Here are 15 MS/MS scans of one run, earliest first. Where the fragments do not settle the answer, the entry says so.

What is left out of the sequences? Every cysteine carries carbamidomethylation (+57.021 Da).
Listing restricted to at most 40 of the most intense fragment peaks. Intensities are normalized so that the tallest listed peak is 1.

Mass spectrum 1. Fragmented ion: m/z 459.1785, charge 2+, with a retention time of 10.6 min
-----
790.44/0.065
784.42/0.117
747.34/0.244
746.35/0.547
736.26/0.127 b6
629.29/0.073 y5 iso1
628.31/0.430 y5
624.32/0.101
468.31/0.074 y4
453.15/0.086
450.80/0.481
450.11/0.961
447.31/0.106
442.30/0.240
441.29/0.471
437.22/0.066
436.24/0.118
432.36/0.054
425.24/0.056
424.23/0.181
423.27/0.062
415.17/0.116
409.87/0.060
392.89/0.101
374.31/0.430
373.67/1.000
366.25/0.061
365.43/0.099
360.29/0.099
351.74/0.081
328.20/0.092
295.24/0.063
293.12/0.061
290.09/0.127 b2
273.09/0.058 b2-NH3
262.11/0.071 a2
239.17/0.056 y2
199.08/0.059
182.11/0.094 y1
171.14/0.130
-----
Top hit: CECKTGY
Est. probability: 95%
Also possible: none
Theoretical neutral mass: 916.3419 Da
Error: +0.6 ppm
Precursor neutral mass: 916.342 Da

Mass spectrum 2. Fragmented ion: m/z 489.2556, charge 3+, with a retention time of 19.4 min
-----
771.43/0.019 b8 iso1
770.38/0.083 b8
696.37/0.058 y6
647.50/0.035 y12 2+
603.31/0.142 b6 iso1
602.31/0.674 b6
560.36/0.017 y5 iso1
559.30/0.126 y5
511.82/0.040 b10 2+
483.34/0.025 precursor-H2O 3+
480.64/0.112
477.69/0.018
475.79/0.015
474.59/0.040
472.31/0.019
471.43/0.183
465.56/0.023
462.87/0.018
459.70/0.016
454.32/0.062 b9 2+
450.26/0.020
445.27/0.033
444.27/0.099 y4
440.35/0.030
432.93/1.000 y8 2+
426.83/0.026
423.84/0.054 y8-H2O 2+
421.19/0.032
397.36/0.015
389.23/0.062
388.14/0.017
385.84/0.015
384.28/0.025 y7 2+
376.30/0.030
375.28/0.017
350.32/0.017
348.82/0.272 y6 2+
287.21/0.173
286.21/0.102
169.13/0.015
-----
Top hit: TAGRTDPAHDVRVA
Est. probability: 99%
Also possible: none
Theoretical neutral mass: 1464.7433 Da
Error: +1.1 ppm
Precursor neutral mass: 1464.745 Da

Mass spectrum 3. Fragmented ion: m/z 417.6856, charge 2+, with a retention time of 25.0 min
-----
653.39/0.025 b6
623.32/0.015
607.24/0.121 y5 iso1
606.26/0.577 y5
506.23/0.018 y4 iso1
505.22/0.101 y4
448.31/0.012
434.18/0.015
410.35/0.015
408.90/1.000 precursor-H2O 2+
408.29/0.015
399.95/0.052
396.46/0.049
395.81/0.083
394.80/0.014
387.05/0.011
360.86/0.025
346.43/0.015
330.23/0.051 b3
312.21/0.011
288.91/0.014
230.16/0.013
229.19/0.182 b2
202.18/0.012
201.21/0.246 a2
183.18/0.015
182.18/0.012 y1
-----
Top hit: N[+0.9840]LTAHDY
Est. probability: 95%
Also possible: none
Theoretical neutral mass: 833.3555 Da
Error: +1.3 ppm
Precursor neutral mass: 833.357 Da

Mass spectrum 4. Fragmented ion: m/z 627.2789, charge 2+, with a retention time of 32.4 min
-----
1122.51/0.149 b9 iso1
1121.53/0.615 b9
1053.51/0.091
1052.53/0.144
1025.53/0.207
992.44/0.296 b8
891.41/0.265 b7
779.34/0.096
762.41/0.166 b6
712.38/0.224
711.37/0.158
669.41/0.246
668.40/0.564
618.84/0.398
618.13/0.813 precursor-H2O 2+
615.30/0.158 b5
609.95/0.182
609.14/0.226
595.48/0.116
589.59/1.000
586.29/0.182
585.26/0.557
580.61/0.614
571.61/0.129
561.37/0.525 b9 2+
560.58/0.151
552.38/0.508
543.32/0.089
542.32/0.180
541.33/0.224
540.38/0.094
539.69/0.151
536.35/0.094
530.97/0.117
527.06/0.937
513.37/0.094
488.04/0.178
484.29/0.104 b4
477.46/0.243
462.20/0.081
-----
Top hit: RLDVMM[+15.9949]ETEN
Est. probability: 90%
Also possible: RLDVM[+15.9949]METEN [10%]
Theoretical neutral mass: 1252.5428 Da
Error: +0.4 ppm
Precursor neutral mass: 1252.543 Da

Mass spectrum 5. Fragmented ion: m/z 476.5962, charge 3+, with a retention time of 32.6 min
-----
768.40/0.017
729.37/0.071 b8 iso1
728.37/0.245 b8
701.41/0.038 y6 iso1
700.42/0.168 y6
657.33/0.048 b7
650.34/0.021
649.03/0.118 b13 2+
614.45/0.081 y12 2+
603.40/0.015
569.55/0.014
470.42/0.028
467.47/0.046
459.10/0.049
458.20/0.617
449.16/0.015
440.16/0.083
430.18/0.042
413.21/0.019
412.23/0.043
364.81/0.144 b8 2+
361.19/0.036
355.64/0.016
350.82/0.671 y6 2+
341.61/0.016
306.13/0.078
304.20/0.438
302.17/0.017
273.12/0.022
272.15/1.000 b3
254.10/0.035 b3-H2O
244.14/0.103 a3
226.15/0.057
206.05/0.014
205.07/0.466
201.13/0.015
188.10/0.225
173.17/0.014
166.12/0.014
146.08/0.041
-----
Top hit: SLAKADAAPDEKVL
Est. probability: 99%
Also possible: none
Theoretical neutral mass: 1426.7668 Da
Error: +0.0 ppm
Precursor neutral mass: 1426.767 Da

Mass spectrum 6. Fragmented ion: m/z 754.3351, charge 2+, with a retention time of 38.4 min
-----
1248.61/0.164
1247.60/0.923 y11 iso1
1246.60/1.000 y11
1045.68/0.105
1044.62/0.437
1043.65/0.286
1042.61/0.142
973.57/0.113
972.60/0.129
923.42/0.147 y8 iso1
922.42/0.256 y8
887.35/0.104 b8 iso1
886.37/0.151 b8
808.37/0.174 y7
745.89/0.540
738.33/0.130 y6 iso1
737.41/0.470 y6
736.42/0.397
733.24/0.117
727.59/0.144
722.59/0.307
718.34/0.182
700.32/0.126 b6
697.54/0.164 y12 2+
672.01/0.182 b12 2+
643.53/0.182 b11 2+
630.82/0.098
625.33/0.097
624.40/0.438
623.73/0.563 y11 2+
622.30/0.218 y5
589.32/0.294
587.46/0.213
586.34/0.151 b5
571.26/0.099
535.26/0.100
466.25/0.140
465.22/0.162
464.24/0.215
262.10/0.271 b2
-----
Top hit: NM[+15.9949]PNLNADQRN[+0.9840]GF
Est. probability: 95%
Also possible: none
Theoretical neutral mass: 1506.6521 Da
Error: +2.3 ppm
Precursor neutral mass: 1506.656 Da

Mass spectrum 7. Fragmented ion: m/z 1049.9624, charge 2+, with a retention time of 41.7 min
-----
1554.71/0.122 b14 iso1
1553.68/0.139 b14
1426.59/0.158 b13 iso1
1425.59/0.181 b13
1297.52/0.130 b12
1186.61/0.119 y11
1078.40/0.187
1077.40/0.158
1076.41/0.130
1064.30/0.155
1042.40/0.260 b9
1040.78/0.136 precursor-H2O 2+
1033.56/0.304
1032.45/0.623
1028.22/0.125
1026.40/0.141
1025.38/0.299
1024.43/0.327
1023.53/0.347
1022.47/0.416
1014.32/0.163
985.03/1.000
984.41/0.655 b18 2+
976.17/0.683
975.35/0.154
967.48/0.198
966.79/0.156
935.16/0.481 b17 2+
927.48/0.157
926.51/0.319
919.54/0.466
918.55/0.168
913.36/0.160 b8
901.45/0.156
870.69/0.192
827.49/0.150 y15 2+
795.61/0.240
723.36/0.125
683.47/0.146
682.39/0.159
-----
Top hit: TN[+0.9840]NDTHTQEPSAQQGEEVL
Est. probability: 50%
Also possible: TNN[+0.9840]DTHTQEPSAQQGEEVL [40%]; TNNDTHTQ[+0.9840]EPSAQQGEEVL [5%]
Precursor neutral mass: 2097.910 Da

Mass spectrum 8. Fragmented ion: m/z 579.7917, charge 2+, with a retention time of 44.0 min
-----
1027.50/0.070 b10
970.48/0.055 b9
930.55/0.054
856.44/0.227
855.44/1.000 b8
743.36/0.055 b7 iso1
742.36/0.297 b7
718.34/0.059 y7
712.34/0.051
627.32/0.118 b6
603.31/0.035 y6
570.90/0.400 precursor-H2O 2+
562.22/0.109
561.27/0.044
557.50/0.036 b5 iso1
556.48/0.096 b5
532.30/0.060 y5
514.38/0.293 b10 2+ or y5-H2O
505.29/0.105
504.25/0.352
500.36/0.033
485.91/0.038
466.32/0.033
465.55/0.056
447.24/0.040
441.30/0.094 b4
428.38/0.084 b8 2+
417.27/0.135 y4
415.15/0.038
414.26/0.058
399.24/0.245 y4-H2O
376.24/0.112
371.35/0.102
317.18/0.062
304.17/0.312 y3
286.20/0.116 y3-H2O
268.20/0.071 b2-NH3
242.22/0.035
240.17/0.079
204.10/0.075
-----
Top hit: RQGVDADIN[+0.9840]GL
Est. probability: 99%
Also possible: none
Theoretical neutral mass: 1157.5677 Da
Error: +1.0 ppm
Precursor neutral mass: 1157.569 Da

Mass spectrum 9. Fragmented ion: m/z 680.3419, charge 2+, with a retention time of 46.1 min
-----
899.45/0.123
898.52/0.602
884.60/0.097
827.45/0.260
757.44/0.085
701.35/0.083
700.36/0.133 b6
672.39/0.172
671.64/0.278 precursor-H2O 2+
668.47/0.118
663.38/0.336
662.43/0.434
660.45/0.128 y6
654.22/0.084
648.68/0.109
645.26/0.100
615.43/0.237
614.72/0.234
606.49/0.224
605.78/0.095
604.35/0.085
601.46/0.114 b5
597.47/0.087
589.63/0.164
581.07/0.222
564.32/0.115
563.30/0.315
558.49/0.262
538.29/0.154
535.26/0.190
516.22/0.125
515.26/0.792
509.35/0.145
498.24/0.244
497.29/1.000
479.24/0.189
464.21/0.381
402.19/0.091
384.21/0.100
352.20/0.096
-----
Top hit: NQKDDVAQTDLL
Est. probability: 90%
Also possible: none
Theoretical neutral mass: 1358.6678 Da
Error: +1.1 ppm
Precursor neutral mass: 1358.669 Da

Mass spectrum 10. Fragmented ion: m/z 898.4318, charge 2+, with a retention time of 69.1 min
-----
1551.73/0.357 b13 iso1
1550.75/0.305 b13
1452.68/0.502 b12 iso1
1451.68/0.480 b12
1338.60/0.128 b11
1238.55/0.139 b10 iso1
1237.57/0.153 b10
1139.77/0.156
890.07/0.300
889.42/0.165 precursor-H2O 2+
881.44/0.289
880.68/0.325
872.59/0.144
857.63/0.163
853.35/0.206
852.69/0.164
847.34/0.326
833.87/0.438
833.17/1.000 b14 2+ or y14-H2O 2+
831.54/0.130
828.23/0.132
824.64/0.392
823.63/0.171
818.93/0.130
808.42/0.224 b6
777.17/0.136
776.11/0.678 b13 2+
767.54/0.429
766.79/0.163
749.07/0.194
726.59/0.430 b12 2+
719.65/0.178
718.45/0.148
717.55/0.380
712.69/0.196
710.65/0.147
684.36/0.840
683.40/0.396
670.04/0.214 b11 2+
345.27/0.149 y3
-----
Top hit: LCNEYQKGN[+0.9840]ETIVNL
Est. probability: 75%
Also possible: LCN[+0.9840]EYQKGNETIVNL [10%]
Precursor neutral mass: 1794.849 Da

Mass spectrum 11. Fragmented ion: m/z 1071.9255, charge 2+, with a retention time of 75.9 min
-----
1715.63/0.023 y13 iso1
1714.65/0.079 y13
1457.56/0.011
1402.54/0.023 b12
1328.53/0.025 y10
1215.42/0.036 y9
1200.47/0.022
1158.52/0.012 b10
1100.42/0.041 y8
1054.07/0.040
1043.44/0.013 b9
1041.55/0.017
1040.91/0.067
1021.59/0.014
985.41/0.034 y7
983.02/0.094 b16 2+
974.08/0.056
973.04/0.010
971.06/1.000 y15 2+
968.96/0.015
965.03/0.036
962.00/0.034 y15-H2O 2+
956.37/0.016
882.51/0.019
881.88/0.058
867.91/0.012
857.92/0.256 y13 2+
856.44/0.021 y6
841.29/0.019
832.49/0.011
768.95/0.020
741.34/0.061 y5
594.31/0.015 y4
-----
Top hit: TTPEPCELDDEDFRCVC
Est. probability: 90%
Also possible: none
Theoretical neutral mass: 2141.8340 Da
Error: +1.1 ppm
Precursor neutral mass: 2141.836 Da

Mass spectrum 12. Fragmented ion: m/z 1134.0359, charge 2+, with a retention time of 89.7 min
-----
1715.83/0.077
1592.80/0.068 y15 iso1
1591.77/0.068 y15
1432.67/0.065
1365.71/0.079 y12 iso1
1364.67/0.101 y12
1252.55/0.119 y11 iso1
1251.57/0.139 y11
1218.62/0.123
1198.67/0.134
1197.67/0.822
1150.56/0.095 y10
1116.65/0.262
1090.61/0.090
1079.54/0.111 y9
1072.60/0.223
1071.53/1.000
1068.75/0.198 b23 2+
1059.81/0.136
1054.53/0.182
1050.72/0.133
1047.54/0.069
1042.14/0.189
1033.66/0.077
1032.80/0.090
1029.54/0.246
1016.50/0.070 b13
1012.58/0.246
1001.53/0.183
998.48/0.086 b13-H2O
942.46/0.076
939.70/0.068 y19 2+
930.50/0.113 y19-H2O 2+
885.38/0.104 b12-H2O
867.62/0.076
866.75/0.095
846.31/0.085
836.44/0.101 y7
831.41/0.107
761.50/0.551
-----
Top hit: FGGGAGGGDGGILTANEKSTMQEL
Est. probability: 90%
Also possible: none
Theoretical neutral mass: 2266.0536 Da
Error: +1.6 ppm
Precursor neutral mass: 2266.057 Da

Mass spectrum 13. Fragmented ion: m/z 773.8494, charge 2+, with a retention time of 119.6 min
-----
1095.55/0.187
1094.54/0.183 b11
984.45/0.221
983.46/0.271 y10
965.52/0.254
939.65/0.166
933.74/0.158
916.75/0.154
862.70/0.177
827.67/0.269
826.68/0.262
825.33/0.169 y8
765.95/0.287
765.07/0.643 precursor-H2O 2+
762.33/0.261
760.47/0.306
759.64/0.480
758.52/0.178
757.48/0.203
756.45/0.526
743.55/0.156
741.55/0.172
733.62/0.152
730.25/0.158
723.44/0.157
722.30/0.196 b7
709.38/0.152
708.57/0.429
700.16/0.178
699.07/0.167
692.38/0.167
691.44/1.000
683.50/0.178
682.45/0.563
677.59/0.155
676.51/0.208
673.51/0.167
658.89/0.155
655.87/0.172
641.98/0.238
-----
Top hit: TTVDFGTGSN[+0.9840]ITDAF
Est. probability: 55%
Also possible: none
Precursor neutral mass: 1545.684 Da

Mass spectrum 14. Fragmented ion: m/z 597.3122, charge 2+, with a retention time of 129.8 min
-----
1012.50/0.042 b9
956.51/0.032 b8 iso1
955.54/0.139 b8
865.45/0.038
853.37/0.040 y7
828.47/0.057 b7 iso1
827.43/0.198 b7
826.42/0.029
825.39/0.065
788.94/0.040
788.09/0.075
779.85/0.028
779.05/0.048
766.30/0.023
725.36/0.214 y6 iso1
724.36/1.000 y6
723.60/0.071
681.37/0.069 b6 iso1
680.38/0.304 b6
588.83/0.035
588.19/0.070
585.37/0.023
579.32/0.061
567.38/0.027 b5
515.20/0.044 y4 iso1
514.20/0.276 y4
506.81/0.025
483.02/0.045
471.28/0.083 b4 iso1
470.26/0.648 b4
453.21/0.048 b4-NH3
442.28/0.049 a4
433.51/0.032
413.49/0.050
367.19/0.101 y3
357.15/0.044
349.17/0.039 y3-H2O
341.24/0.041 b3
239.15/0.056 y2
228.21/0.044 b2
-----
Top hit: INLEPIFQGY
Est. probability: 99%
Also possible: none
Theoretical neutral mass: 1192.6128 Da
Error: -2.5 ppm
Precursor neutral mass: 1192.610 Da

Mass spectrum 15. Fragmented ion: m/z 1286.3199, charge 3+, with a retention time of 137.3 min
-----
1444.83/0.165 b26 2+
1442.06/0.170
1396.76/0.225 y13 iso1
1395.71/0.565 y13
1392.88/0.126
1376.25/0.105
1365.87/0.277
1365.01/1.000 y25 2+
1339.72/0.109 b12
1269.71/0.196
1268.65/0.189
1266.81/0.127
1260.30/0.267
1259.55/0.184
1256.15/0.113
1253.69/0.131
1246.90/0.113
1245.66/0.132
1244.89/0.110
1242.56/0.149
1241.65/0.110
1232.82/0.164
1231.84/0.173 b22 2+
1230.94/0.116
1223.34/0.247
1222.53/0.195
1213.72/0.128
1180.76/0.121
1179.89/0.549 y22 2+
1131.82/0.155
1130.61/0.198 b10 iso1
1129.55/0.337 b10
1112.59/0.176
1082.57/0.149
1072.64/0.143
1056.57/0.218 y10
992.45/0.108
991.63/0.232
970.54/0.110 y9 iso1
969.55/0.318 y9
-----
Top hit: VLVMDENDNVPICPPRDPTVSIPELSPPGTEVTRL
Est. probability: 60%
Also possible: none
Precursor neutral mass: 3855.938 Da

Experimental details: In terms of species, the sample is from Homo sapiens. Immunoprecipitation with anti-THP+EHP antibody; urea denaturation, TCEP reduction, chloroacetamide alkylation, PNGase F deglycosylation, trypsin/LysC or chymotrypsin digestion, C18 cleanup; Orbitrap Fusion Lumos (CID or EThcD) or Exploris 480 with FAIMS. Digestion protease: chymotrypsin. Dissociation method: CID. The fragment scans are low resolution (about ±0.5 m/z).